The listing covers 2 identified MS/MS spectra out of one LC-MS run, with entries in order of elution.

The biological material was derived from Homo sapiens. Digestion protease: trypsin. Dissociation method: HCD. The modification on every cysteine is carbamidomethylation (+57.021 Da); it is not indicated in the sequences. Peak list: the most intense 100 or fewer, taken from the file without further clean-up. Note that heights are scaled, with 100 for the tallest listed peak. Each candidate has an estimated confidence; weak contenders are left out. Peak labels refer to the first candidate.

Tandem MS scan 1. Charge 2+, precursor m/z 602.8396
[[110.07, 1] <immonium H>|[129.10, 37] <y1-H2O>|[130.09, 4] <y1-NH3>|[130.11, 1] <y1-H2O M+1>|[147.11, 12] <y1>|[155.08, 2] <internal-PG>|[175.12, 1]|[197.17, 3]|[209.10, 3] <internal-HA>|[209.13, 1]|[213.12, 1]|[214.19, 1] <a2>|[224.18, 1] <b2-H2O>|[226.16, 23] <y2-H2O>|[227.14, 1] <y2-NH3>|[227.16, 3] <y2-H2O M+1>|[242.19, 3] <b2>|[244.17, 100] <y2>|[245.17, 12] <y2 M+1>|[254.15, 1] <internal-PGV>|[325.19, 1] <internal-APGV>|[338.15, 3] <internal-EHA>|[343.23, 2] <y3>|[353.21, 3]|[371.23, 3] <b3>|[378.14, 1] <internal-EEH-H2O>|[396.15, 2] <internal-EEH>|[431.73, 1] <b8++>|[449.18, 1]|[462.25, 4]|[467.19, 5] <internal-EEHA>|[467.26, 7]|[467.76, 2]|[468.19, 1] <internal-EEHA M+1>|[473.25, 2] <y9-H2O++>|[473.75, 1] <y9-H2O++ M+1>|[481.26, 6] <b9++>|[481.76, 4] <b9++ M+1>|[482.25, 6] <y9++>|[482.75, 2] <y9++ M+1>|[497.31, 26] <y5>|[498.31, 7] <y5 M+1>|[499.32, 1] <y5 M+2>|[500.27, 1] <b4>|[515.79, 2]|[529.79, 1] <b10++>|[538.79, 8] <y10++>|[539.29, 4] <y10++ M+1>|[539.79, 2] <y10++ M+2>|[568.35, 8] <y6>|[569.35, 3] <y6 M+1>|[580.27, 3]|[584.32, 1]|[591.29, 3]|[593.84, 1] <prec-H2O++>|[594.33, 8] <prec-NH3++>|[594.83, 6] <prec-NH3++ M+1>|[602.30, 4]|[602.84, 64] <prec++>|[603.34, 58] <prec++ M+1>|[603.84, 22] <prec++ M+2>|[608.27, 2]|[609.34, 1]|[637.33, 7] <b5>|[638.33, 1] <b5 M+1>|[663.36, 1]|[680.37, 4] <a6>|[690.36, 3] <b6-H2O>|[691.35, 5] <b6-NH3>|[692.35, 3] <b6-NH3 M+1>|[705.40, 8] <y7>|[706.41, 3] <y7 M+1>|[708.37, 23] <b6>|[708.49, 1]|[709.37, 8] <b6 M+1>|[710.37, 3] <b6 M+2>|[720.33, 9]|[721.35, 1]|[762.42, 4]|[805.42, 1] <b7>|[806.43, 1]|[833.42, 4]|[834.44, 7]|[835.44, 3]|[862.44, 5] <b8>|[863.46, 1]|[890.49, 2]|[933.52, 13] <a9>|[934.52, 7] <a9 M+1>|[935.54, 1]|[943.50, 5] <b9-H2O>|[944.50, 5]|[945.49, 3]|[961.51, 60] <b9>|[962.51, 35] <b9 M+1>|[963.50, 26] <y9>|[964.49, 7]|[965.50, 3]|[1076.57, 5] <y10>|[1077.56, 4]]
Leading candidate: KIEEHAPGVPK (prob. 99%)
Molecular formula: C54H89N15O16
Error: +2.9 ppm
Observed mass: 1203.665 Da

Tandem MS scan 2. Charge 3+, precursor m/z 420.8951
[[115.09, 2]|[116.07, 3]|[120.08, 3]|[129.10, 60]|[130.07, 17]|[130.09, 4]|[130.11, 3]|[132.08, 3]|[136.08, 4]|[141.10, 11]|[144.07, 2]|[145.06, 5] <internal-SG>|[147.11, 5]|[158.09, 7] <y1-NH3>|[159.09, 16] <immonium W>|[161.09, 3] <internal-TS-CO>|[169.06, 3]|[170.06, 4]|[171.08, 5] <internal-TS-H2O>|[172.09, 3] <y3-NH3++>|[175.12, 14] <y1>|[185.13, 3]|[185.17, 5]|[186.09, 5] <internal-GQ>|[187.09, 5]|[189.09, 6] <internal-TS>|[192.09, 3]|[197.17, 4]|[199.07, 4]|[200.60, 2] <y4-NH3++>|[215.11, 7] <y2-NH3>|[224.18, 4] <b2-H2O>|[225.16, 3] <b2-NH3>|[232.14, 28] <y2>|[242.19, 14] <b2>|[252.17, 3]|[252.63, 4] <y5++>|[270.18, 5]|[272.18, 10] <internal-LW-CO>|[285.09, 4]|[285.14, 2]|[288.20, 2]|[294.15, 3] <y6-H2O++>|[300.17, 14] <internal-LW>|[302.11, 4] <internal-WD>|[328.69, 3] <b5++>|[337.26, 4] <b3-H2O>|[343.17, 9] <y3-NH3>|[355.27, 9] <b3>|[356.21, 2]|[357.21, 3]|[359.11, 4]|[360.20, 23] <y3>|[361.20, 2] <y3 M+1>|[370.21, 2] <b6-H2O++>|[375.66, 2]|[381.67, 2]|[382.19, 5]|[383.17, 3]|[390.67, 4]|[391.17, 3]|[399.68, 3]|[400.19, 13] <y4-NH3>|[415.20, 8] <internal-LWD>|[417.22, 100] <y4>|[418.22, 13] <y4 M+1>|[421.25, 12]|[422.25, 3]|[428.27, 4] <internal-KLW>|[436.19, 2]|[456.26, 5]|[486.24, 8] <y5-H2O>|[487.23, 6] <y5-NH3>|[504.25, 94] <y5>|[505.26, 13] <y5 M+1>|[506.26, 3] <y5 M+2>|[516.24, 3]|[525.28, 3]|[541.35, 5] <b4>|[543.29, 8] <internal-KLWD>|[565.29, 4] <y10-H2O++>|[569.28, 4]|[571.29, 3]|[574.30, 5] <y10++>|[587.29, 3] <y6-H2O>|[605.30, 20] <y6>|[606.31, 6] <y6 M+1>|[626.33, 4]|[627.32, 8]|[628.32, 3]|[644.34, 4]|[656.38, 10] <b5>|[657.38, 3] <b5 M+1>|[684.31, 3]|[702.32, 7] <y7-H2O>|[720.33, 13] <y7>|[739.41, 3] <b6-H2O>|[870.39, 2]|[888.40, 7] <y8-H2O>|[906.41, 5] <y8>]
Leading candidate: LKLWDTSGQGR (prob. 99%)
Molecular formula: C55H89N17O17
Error: +1.0 ppm
Observed mass: 1259.663 Da